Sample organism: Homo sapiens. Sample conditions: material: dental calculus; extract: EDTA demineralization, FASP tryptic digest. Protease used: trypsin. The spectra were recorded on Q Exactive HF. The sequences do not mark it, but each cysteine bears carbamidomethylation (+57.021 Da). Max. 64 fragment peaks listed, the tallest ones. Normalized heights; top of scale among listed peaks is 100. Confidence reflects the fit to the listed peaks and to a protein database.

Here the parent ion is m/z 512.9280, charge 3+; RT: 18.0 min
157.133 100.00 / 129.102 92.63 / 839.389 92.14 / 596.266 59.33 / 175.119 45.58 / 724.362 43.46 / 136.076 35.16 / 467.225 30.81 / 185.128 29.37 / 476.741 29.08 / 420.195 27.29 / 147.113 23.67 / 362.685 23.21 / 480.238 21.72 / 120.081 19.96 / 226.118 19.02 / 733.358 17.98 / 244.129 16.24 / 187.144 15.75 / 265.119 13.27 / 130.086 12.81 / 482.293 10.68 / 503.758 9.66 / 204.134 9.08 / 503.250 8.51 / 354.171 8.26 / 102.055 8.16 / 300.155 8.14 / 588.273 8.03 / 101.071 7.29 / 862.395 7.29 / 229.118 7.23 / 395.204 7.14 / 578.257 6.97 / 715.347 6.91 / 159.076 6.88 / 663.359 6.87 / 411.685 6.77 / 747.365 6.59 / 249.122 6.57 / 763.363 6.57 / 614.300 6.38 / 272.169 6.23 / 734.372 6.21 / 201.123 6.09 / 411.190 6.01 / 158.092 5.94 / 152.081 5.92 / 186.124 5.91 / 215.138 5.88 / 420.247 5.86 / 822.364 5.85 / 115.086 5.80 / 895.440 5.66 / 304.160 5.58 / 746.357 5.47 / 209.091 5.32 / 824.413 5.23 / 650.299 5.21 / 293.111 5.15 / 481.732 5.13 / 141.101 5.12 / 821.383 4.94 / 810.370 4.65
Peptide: KGQRDLYSGLN(+0.98)Q(+0.98)R (likely, 75%); or anything else (long shot, 25%)
Labelled peaks: 175.119 [y1], 304.160 [y2], 839.389 [y7], 420.195 [y7^2], 476.741 [y8^2], 186.124 [b2], 158.092 [y1-17], 821.383 [y7-18], 822.364 [y7-17], 411.190 [y7-18^2], 411.685 [y7-17^2], 101.071 [imm. Q], 136.076 [imm. Y]